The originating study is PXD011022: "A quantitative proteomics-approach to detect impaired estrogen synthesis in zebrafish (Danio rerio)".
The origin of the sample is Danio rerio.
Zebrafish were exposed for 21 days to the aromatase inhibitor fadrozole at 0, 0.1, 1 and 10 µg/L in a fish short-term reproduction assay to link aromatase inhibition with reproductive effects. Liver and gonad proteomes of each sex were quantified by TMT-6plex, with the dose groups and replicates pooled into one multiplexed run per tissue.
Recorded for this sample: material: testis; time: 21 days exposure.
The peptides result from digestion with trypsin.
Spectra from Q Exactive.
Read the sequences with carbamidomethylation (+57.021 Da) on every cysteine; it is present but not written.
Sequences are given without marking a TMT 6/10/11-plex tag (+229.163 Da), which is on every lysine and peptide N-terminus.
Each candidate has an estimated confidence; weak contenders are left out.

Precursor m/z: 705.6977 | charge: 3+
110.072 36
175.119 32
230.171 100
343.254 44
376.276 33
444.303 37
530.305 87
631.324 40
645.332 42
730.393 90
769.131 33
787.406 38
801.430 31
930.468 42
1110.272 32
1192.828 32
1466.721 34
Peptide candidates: {"QADSVAELGEQIDNLQR": "90%"}
Theoretical neutral mass: 2114.0807 Da
Mass error: -4.4 ppm
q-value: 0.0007
Residues the ladder does not order: Q1-S4, L8-I12, N14-Q16
Explained peaks: 175.119 is y1+, 230.171 is tag ion, 530.305 is y4+, 631.324 is b4+, 645.332 is y5+, 730.393 is b5+, 801.430 is b6+, 930.468 is b7+